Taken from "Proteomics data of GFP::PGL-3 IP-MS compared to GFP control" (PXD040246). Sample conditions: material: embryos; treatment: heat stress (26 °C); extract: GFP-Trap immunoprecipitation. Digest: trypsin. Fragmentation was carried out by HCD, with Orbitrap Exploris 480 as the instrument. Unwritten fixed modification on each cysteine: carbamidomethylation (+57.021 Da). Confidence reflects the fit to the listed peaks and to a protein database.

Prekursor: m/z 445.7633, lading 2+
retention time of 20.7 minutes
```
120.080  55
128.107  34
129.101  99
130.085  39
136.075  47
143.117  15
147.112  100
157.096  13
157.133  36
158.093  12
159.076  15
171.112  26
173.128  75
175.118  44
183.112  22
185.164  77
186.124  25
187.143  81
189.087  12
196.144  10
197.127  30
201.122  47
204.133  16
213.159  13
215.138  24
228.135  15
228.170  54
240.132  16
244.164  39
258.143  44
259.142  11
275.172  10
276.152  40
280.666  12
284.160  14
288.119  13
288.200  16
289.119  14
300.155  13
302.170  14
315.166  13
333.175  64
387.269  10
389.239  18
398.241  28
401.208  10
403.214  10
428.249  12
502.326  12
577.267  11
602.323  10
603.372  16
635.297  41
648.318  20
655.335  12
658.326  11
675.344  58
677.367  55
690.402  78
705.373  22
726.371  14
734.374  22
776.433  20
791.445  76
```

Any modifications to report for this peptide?
None.

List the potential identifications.
VTSTILEK [99%]

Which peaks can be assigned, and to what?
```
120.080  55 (?)
128.107  34 (?)
129.101  99 (y1-H2O)
130.085  39 (y1-NH3)
136.075  47 (?)
143.117  15 (?)
147.112  100 (y1)
157.096  13 (?)
157.133  36 (?)
158.093  12 (?)
159.076  15 (?)
171.112  26 (?)
173.128  75 (a2)
175.118  44 (?)
183.112  22 (b2-H2O)
185.164  77 (?)
186.124  25 (?)
187.143  81 (?)
189.087  12 (?)
196.144  10 (?)
197.127  30 (?)
201.122  47 (b2)
204.133  16 (?)
213.159  13 (?)
215.138  24 (?)
228.135  15 (?)
228.170  54 (?)
240.132  16 (?)
244.164  39 (?)
258.143  44 (y2-H2O)
259.142  11 (?)
275.172  10 (?)
276.152  40 (y2)
280.666  12 (?)
284.160  14 (STI-H2O internal)
288.119  13 (?)
288.200  16 (?)
289.119  14 (?)
300.155  13 (?)
302.170  14 (STI internal)
315.166  13 (?)
333.175  64 (?)
387.269  10 (?)
389.239  18 (y3)
398.241  28 (?)
401.208  10 (?)
403.214  10 (?)
428.249  12 (?)
502.326  12 (y4)
577.267  11 (?)
602.323  10 (?)
603.372  16 (y5)
635.297  41 (?)
648.318  20 (?)
655.335  12 (?)
658.326  11 (?)
675.344  58 (?)
677.367  55 (?)
690.402  78 (y6)
705.373  22 (?)
726.371  14 (?)
734.374  22 (?)
776.433  20 (?)
791.445  76 (y7)
```

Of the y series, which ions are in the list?
y1, y2, y3, y4, y5, y6 and y7.

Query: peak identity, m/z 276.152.
At m/z 276.152: y2, corresponding to the last 2 residues (EK), charge 1+.